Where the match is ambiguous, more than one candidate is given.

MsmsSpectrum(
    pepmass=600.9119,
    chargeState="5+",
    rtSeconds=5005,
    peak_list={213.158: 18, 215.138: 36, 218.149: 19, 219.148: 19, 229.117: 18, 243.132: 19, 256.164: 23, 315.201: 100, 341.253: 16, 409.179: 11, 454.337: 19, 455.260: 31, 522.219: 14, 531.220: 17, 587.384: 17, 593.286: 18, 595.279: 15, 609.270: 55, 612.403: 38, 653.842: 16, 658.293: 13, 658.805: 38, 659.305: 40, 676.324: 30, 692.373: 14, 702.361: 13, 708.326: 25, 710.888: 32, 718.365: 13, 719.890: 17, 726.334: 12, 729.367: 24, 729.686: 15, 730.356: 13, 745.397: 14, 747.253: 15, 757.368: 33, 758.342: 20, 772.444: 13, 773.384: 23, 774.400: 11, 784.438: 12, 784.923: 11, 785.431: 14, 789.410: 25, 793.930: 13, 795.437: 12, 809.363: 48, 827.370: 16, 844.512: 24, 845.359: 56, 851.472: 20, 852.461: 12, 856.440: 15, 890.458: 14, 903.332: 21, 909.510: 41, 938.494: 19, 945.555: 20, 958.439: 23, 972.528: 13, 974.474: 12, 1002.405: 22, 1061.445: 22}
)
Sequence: KVIISAPAKNEDATFVVGVN[+0.9840]HTDYDPAK
Certainty: probable
Modified residues: deamidation on N20
Monoisotopic mass: 2999.5240 Da
Error: -0.3 ppm
Matched intensity: 37%
Bond coverage: 11 of 27
Residues the ladder does not order: K1-I3, S5-A6, P7-T14, F15-V16, G18-V19, N20-H21, T22-D23, Y24-D25, A27-K28
Identified fragments: 218.149 is y2, 256.164 is int. VVG, 315.201 is y3, 341.253 is b3, 409.179 is int. GVN[+0.9840]H, 454.337 is b4, 522.219 is y9-H2O++, 593.286 is y5, 609.270 is y11++, 612.403 is b6, 658.805 is y12++, 659.305 is y12++ M+1, 710.888 is b14-H2O++, 719.890 is b14++, 784.923 is b15-NH3++, 785.431 is b15-NH3++ M+1, 809.363 is y7, 1061.445 is y9

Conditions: The proteins were cleaved with trypsin. Instrument: Q Exactive Plus; fragmentation: HCD.